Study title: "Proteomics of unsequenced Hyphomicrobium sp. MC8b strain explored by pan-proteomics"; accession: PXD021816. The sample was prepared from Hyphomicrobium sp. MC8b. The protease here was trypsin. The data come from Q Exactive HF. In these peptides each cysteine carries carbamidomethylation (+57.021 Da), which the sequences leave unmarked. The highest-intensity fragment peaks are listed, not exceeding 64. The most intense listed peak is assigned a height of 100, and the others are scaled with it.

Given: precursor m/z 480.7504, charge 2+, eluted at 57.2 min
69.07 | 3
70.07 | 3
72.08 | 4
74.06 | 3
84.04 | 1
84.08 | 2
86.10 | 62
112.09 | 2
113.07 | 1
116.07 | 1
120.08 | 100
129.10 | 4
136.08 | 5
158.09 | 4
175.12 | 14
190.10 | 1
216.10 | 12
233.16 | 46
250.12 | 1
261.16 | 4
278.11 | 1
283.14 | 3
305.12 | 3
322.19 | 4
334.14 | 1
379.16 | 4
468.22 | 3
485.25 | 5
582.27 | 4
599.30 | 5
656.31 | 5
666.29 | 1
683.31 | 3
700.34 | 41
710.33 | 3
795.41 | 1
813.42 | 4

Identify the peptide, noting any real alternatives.
FITNYFR
Match confidence: firm, 99%

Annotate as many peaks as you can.
74.06,immonium T
86.10,immonium L/I
112.09,immonium R-NH3
120.08,immonium F
136.08,immonium Y
158.09,y1-NH3
175.12,y1
216.10,int. TN
233.16,a2
250.12,int. NY-CO
261.16,b2
278.11,int. NY
322.19,y2
379.16,int. TNY
468.22,y3-NH3
485.25,y3
582.27,y4-NH3
599.30,y4
683.31,y5-NH3
700.34,y5
795.41,y6-H2O
813.42,y6

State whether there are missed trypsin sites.
Zero missed sites.

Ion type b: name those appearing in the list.
b2.